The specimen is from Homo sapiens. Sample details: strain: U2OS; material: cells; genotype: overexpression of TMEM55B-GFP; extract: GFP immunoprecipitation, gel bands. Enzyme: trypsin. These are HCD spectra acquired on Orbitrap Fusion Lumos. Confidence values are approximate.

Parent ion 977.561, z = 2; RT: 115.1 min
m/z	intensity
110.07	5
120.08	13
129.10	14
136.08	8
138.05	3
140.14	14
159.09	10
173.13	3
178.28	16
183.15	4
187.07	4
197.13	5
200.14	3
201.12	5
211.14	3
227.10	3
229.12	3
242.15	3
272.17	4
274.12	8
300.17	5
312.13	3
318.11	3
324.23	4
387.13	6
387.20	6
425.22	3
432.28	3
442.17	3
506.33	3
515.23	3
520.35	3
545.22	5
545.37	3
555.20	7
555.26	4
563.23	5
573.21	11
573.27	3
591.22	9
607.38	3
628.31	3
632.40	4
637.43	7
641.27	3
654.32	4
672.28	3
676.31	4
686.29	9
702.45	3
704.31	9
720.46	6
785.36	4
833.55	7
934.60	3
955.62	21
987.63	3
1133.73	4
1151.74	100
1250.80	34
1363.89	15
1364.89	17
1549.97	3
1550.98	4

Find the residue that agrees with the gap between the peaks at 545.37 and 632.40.
The residue matching the gap of 87.03 is serine (S), residue mass 87.03.

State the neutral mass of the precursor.
Computed: 1953.107 Da. Method: (m/z − 1.00728) × 2.

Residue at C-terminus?
K, that is, lysine.

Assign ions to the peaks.
* 432.28 = y4
* 545.37 = y5
* 632.40 = y6
* 955.62 = y9
* 1151.74 = y11
* 1250.80 = y12
* 1363.89 = y13
* 1549.97 = y14
* 187.07 = b2
* 318.11 = b3
* 591.22 = b5
* 704.31 = b6
* 129.10 = y1-18
* 200.14 = y2-18
* 201.12 = y2-17
* 1133.73 = y11-18
* 387.13 = b4-18
* 573.21 = b5-18
* 686.29 = b6-18
* 785.36 = b7-18
* 563.23 = a5
* 676.31 = a6
* 183.15 = internal-PL-28
* 197.13 = internal-VP
* 211.14 = internal-PL
* 272.17 = internal-WI-28
* 274.12 = internal-SW
* 300.17 = internal-WI
* 324.23 = internal-PLL
* 387.20 = internal-SWI
* 520.35 = internal-PVPLL
* 607.38 = internal-PVPLLS
* 637.43 = internal-PLLSLL
* 159.09 = Imm-W
* 1364.89 = y13 isotope
* 1550.98 = y14 isotope

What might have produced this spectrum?
EGMSWIVPVPLLSLLTAK (confident, 99%)

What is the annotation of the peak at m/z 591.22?
The annotation at m/z 591.22 is b5, which stands for the first 5 residues (EGMSW), charge 1+.

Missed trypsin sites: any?
The peptide contains none.

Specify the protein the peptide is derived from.
Probable E3 ubiquitin-protein ligase HERC1 (HERC1, Q15751), residues 4704 to 4721.